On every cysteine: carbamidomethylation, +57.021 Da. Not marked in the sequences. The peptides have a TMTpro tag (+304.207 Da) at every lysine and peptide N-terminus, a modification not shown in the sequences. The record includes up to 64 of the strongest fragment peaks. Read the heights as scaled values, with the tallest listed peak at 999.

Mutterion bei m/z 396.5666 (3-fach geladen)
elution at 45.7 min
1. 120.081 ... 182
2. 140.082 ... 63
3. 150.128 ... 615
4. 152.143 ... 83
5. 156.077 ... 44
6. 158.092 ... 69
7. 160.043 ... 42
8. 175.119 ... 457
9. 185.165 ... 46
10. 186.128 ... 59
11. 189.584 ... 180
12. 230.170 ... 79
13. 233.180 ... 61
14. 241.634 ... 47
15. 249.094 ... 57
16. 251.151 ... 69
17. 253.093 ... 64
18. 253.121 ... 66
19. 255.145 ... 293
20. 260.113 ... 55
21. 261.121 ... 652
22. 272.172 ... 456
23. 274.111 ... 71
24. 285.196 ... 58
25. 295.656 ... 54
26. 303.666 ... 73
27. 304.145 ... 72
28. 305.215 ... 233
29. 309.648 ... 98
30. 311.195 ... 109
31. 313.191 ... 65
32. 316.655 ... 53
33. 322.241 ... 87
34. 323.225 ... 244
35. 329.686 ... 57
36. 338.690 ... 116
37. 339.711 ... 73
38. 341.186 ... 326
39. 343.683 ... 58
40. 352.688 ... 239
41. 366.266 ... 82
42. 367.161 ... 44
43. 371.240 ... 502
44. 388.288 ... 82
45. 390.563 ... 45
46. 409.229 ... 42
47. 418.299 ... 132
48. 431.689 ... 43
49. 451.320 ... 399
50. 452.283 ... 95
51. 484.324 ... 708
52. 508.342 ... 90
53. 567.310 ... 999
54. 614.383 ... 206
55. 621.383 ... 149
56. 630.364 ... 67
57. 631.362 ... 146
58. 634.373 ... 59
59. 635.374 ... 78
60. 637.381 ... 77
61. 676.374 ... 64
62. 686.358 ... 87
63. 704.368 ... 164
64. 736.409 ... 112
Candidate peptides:
1. FN(+0.98)HLVPR 99%
Error: -0.3 ppm | Intensity explained: 50% | Bond coverage: 6 of 6 | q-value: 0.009 | Protein's organism: Mus musculus | Order taken from the database: none
Annotated peaks:
120.081 imm. F
158.092 y1-NH3+
175.119 y1+
251.151 HL internal
253.093 N(+0.98)H internal
255.145 y2-NH3+
272.172 y2+
305.215 tag ion
311.195 y5++
343.683 b3-H2O++
352.688 b3++
371.240 y3+
390.563 precursor-H2O+++
409.229 b4++
452.283 b1+
484.324 y4+
567.310 b2+
621.383 y5+
676.374 a3+
686.358 b3-H2O+
704.368 b3+
736.409 y6+

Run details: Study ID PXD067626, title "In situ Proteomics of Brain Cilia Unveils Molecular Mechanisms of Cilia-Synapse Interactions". Sample from Mus musculus. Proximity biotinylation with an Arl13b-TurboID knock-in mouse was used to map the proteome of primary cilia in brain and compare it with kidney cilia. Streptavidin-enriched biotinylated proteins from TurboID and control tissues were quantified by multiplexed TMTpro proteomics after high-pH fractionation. Enzyme used for proteolysis: trypsin. Ion dissociation was performed by HCD.